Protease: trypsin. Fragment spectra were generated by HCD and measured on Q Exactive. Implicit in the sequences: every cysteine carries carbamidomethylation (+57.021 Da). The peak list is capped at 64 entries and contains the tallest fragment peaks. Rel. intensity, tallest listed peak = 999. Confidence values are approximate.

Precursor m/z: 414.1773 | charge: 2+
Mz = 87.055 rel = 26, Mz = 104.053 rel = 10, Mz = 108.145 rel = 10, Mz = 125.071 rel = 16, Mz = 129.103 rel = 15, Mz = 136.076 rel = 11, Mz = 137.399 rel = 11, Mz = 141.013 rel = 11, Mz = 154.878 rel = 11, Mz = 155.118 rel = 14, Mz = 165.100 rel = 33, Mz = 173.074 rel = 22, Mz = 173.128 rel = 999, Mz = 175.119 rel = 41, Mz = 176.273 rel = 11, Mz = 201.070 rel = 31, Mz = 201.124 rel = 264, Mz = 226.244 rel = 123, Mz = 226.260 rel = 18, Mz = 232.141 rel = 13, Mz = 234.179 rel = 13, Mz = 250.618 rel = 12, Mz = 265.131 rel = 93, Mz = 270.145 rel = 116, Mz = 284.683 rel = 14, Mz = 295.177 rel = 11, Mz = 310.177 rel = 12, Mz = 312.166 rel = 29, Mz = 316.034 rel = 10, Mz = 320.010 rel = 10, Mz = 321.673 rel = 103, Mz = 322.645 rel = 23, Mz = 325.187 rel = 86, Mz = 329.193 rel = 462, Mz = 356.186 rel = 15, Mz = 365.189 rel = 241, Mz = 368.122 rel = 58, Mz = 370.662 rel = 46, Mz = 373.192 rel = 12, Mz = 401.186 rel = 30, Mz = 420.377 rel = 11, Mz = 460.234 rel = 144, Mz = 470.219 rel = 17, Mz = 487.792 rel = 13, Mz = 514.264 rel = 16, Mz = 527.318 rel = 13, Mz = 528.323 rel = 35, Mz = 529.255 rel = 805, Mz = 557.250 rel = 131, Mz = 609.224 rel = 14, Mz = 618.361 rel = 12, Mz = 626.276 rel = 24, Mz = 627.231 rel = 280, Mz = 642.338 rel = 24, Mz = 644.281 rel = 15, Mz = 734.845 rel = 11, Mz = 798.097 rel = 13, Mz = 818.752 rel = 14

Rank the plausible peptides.
1) SLS[Phospho]MPGR (very strong)

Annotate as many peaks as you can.
173.128 is a2, 529.255 is y5-98, 329.193 is y3, 627.231 is y5, 201.124 is b2, 365.189 is parent-98^2, 460.234 is y4, 270.145 is b3-98, 321.673 is y6-98^2, 265.131 is y5-98^2, 368.122 is b3, 370.662 is y6^2, 175.119 is y1, 401.186 is b4-98, 312.166 is y3-17, 642.338 is y6-98, 609.224 is y5-18, 232.141 is y2, 104.053 is imm(M)

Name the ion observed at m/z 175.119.
It is y1 at m/z 175.119: the last residue (R), charge 1+.

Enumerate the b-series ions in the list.
b2 and b3.